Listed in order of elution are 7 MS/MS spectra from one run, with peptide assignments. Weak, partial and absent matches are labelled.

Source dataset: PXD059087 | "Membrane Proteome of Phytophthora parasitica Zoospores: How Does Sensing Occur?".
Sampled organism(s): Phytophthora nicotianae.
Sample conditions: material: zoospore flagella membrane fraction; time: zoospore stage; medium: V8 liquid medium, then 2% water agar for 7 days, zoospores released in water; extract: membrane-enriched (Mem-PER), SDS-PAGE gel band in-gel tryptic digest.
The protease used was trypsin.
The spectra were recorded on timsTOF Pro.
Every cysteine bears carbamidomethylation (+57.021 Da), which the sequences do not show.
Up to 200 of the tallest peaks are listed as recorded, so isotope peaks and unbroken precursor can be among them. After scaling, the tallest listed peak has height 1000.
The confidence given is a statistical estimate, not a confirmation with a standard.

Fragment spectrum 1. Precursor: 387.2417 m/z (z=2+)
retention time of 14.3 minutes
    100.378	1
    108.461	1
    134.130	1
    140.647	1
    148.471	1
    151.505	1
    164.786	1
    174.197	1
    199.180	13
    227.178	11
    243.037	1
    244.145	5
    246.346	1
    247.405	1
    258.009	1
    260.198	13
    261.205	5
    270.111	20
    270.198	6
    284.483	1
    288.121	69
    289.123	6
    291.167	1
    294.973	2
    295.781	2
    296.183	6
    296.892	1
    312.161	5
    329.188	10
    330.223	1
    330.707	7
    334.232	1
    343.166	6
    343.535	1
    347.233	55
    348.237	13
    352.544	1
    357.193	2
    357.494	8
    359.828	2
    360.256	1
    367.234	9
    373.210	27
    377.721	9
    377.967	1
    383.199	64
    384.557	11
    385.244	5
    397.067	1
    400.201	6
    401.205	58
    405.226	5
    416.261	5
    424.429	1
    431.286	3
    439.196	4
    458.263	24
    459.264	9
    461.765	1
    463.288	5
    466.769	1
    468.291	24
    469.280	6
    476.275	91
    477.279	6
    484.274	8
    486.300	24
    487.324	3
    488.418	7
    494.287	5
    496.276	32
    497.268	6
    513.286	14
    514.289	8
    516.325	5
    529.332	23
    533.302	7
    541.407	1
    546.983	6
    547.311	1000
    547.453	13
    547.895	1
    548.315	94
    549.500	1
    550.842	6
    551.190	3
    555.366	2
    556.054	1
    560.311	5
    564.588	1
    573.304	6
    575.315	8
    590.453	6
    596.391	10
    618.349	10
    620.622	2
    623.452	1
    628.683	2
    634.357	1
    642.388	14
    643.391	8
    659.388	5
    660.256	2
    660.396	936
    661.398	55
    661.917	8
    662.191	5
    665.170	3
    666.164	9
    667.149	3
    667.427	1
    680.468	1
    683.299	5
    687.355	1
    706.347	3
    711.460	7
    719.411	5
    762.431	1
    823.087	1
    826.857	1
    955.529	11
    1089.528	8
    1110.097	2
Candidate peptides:
- LLAESIK | 0.95
Mass error: -0.8 ppm | Stretches of unproven order: I6-K7
Labelled peaks:
- y2 +IK, 260.198
- y3 +S, 347.233
- y4 +E, 476.275
- y5 +A, 547.311
- y6 +L, 660.396
- y6^2, 330.707
- b2 +LL, 227.178
- y4-H2O, 458.263
- y6-H2O, 642.388
- b5-H2O, 496.276
- a2, 199.180
- int AES-H2O, 270.111
- int AES, 288.121
- int LAES, 401.205
- int AES M+1, 289.123
- y3 M+1, 348.237
- y4-H2O M+1, 459.264
- y4 M+1, 477.279
- y5 M+1, 548.315
- y6-H2O M+1, 643.391
- y6 M+1, 661.398

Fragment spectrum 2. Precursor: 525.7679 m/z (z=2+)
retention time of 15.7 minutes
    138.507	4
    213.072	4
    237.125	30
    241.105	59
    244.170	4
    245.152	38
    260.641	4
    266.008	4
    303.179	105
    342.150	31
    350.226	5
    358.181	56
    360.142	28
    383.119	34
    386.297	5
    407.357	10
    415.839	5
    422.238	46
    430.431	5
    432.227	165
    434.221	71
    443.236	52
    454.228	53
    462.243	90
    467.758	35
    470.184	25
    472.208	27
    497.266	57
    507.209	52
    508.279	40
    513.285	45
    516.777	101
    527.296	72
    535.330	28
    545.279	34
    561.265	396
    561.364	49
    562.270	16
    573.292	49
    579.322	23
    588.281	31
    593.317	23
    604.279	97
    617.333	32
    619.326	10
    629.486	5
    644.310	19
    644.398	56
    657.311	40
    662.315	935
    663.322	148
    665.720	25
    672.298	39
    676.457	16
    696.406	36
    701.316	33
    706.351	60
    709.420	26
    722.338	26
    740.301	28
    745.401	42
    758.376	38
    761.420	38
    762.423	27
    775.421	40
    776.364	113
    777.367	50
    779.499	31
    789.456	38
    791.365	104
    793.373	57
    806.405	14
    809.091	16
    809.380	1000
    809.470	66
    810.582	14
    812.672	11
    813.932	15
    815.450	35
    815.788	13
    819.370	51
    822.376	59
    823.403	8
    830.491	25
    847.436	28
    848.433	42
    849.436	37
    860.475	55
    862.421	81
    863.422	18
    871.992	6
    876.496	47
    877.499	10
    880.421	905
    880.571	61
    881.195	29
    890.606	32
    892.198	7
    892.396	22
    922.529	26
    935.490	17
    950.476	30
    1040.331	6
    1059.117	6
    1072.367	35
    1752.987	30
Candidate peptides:
- GLAFTEEQR | 0.98
Mass error: +6.7 ppm | Stretches of unproven order: G1-L2, Q8-R9
Labelled peaks:
- y2 +QR, 303.179
- y3 +E, 432.227
- y4 +E, 561.265
- y5 +T, 662.315
- y6 +F, 809.380
- y7 +A, 880.421
- y5-H2O, 644.310
- y6-H2O, 791.365
- int TEE, 360.142
- int FTEE, 507.209
- y4 M+1, 562.270
- y5 M+1, 663.322

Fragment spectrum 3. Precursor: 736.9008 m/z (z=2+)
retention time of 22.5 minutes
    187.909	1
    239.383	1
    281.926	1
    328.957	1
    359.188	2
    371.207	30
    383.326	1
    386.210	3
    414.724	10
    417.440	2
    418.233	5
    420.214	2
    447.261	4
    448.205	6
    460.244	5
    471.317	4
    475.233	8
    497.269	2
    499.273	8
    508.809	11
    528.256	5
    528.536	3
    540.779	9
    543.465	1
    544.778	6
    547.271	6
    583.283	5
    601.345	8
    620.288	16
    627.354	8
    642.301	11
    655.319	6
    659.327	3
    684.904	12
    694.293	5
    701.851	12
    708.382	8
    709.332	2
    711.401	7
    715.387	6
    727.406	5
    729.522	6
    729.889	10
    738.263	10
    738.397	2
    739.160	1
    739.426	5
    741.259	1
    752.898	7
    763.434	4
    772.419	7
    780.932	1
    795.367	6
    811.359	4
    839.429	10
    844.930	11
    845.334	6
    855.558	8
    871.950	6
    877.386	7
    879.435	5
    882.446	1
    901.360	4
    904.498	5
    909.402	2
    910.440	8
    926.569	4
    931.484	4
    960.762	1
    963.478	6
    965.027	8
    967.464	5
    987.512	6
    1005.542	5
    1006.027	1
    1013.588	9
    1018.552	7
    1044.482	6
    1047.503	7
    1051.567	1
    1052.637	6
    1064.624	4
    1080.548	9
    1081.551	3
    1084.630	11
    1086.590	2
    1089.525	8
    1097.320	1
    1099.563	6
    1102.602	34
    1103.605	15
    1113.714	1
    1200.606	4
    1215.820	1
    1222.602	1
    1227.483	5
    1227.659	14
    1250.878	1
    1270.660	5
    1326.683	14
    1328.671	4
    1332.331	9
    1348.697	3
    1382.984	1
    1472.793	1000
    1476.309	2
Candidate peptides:
- RVDPDANAAGLFVK | 0.60
Labelled peaks:
- y10, 1005.542
- y11 +P, 1102.602
- b3 +RVD, 371.207
- b5 +PD, 583.283
- b9, 910.440
- b10 +G, 967.464
- b11 +L, 1080.548
- b11^2, 540.779
- b13 +FV, 1326.683
- y10-H2O, 987.512
- y12-NH3, 1200.606
- b10-H2O^2, 475.233
- b13-NH3^2, 655.319
- a9, 882.446
- prec, 1472.793
- b11 M+1, 1081.551
- y11 M+1, 1103.605

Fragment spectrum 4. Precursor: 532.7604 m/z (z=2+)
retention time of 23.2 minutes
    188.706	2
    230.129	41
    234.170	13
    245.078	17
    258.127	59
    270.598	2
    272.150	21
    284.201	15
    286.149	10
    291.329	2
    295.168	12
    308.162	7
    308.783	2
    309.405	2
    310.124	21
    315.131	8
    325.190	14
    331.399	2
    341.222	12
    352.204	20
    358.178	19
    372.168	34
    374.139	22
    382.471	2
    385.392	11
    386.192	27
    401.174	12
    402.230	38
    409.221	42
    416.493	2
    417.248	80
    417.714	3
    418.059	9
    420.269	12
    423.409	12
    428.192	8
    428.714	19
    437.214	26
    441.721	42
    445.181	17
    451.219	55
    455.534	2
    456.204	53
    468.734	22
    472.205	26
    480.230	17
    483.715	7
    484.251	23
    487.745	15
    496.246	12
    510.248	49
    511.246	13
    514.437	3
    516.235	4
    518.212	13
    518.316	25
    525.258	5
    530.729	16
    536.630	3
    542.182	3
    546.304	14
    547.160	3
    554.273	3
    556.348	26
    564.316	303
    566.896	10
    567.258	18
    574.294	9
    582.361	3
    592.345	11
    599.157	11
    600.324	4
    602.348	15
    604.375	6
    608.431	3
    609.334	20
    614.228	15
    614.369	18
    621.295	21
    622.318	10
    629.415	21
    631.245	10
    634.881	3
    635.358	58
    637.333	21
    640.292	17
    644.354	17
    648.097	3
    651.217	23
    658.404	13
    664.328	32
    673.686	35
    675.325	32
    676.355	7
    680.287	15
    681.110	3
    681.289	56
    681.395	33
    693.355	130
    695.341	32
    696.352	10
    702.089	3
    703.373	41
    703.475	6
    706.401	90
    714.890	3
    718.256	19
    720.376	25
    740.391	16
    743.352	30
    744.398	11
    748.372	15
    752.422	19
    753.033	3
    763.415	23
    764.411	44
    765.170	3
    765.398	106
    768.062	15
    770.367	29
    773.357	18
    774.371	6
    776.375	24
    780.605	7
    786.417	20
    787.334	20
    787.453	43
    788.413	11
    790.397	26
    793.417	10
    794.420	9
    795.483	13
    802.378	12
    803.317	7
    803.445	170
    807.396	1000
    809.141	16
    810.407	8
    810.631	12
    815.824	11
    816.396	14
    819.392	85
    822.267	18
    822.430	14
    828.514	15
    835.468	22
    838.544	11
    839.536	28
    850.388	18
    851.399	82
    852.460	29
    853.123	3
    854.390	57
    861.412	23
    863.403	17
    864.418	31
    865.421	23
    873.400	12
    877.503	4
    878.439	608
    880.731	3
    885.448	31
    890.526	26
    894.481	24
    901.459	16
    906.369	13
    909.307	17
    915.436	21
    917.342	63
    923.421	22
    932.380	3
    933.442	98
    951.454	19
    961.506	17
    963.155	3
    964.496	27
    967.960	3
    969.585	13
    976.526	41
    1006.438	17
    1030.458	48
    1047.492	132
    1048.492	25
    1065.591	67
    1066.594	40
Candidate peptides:
- WANEFIER | 0.85
Mass error: -2.3 ppm | Stretches of unproven order: I6-R8
Labelled peaks:
- y3 +IER, 417.248
- y4 +F, 564.316
- y5 +E, 693.355
- y6 +N, 807.396
- y7 +A, 878.439
- b2 +WA, 258.127
- b3 +N, 372.168
- y2-H2O, 286.149
- y4-H2O, 546.304
- y7-NH3, 861.412
- b5-NH3, 631.245
- b6-H2O, 743.352
- a2, 230.129
- int ANE, 315.131

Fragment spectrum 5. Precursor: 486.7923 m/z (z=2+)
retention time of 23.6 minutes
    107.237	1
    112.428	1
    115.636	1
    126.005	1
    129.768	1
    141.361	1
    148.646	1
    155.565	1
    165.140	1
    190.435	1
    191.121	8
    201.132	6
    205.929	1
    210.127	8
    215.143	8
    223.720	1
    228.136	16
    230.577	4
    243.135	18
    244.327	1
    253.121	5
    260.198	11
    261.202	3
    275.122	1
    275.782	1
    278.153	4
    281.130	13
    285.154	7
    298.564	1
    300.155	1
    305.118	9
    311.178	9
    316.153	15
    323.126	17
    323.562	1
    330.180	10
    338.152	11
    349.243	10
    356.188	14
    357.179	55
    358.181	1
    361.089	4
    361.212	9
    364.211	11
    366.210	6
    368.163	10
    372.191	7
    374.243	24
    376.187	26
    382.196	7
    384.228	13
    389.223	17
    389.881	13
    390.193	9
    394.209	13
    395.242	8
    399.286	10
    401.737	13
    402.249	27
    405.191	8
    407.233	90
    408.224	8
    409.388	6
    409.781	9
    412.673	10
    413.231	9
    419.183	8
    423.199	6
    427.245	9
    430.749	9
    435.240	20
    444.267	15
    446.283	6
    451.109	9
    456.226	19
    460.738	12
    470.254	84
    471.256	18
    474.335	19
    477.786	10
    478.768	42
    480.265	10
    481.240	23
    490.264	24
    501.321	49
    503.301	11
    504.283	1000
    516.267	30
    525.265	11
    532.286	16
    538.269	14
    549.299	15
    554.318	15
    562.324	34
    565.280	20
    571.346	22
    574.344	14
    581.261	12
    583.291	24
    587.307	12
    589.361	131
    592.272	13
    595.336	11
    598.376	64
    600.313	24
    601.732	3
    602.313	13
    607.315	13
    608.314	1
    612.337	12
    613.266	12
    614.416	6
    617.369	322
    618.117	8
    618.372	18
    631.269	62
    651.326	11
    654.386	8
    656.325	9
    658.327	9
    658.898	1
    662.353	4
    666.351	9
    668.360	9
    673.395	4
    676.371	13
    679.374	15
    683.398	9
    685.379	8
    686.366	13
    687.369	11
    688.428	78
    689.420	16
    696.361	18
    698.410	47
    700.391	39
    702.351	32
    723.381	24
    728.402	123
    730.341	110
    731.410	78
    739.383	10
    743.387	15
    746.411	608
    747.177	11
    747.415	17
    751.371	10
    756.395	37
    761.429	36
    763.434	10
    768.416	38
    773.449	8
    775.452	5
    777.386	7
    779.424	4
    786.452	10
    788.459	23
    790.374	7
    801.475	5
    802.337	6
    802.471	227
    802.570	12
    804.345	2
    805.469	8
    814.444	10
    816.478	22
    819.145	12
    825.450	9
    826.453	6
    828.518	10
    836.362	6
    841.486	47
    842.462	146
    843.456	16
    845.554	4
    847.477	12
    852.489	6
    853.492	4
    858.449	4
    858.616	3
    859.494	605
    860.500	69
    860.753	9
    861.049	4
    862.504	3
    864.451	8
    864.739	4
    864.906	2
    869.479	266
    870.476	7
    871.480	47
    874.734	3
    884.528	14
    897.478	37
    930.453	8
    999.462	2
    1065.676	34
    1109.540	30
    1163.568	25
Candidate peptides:
- LGNVDTILK | 0.95
Mass error: +5.0 ppm | Stretches of unproven order: T6-I7, L8-K9
Labelled peaks:
- y2 +LK, 260.198
- y4 +TI, 474.335
- y5 +D, 589.361
- y6 +V, 688.428
- y7 +N, 802.471
- y7^2, 401.737
- y8 +G, 859.494
- b3 +LGN, 285.154
- b4 +V, 384.228
- y5-H2O, 571.346
- y8-H2O, 841.486
- y8-NH3, 842.462
- b4-H2O, 366.210
- b5-H2O, 481.240
- b7-NH3, 696.361
- prec-H2O^2, 477.786
- int VDT, 316.153
- y2 M+1, 261.202
- y8 M+1, 860.500

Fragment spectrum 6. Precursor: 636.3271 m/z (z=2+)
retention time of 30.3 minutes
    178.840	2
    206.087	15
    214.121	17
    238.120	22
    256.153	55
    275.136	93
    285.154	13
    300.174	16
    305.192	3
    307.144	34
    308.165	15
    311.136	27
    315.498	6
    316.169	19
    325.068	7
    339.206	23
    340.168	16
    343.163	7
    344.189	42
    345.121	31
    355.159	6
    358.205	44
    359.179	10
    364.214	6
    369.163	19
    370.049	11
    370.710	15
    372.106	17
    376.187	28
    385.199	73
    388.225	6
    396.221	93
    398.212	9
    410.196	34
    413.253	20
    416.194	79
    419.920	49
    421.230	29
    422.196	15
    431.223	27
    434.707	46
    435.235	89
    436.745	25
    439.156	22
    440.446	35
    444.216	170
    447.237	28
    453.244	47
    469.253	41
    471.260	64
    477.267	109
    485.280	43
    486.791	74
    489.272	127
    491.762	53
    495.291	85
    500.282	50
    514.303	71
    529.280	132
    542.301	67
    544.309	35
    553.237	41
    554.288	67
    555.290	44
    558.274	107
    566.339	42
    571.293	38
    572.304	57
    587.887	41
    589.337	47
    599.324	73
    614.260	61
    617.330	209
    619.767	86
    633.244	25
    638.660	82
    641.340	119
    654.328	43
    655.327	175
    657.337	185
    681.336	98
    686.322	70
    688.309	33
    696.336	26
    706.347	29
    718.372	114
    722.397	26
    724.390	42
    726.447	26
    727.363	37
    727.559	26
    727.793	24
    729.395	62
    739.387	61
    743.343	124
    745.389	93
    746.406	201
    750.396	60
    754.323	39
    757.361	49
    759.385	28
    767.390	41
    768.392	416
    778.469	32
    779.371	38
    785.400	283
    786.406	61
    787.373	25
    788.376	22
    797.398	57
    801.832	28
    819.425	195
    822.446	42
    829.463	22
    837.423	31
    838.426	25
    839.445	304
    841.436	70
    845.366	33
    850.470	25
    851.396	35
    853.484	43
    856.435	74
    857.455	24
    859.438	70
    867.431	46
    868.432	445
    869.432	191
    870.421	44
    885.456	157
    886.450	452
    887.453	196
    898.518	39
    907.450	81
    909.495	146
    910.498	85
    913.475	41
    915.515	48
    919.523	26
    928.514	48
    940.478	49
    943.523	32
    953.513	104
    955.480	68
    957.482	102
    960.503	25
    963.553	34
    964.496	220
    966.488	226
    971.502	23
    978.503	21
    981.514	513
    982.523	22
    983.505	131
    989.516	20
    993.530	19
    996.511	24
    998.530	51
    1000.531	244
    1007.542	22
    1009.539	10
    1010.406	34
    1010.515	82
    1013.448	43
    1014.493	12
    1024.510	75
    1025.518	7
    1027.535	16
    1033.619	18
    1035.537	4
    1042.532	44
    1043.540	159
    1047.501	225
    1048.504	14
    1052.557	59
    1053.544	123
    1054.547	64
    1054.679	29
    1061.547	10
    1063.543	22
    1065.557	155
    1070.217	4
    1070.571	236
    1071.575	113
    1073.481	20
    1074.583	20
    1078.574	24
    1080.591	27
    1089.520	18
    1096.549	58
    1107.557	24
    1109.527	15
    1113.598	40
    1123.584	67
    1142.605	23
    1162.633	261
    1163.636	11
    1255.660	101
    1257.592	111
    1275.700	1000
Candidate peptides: not identified

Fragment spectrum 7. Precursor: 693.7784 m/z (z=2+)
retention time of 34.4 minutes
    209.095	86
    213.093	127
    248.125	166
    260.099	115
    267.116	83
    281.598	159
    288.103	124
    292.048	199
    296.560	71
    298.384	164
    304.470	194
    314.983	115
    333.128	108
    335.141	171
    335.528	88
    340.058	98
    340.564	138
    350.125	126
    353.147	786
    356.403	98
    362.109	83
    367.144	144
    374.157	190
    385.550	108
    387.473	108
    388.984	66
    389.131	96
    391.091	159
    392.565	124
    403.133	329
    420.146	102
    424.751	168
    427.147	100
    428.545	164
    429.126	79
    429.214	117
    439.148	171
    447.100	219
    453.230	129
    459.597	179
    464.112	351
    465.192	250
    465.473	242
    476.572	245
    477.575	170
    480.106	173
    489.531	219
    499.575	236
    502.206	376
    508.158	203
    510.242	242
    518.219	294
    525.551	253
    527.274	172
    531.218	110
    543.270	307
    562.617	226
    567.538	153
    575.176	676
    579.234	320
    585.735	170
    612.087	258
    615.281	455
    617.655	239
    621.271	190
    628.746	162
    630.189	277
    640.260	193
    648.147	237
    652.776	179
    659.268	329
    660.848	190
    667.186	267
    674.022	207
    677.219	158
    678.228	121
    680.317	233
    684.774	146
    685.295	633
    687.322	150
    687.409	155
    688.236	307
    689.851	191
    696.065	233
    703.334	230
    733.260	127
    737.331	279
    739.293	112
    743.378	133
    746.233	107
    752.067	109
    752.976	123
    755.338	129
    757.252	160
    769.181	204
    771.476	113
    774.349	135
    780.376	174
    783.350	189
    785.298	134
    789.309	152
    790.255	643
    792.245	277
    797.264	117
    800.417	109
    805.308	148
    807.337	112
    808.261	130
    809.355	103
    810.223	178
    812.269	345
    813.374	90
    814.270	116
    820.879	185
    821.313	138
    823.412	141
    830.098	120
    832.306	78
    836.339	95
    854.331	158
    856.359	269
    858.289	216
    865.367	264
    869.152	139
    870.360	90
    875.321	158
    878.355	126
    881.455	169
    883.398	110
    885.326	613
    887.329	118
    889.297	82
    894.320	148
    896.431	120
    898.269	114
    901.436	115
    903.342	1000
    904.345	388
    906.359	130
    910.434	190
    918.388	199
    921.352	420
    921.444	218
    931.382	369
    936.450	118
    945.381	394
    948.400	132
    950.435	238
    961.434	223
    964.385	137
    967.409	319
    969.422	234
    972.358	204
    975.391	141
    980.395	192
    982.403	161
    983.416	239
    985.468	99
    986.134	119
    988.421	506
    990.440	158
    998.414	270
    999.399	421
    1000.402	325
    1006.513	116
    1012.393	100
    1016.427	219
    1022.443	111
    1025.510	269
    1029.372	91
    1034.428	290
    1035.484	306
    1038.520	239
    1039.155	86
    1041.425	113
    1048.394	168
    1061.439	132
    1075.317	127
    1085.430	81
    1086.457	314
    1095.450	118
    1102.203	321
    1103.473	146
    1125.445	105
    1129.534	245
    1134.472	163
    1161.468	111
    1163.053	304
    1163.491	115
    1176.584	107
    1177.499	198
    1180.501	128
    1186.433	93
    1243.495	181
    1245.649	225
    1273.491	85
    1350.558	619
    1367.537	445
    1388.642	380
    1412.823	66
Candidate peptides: unknown